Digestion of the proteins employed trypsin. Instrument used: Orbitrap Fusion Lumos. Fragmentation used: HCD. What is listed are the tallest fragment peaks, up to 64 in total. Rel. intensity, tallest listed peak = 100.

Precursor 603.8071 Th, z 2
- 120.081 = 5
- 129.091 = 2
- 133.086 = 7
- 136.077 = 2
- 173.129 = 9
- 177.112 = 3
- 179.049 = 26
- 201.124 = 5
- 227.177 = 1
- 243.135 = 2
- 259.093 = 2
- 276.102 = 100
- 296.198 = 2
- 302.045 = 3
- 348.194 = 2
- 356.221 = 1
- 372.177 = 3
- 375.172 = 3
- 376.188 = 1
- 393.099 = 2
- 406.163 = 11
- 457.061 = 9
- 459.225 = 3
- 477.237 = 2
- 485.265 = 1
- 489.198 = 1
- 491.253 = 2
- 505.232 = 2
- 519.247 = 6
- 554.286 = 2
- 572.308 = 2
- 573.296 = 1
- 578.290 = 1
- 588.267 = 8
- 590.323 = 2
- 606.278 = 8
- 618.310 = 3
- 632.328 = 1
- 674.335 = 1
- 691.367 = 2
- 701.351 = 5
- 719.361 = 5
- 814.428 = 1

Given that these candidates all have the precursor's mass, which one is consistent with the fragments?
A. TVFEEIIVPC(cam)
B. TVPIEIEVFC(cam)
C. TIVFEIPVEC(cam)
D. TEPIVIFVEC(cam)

Answer: A
Compare the matched b and y ions: 8 for A, 2 for B, 2 for C and 1 for D.

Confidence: firm, 99%
Matched peaks:
y2 276.102
y1 179.049
int(FEE) 406.163
a2 173.129
b5 606.278
b5-H2O 588.267
int(FEEI) 519.247
b6-H2O 701.351
b2 201.124
b6 719.361
imm. F 120.081
int(EEI) 372.177
y3 375.172
b4-H2O 459.225
a6 691.367
int(EE) 259.093
int(VFEE) 505.232
int(EI) 243.135
b4 477.237
b3 348.194
int(II) 227.177
int(VFE) 376.188
int(EII) 356.221
int(EEII) 485.265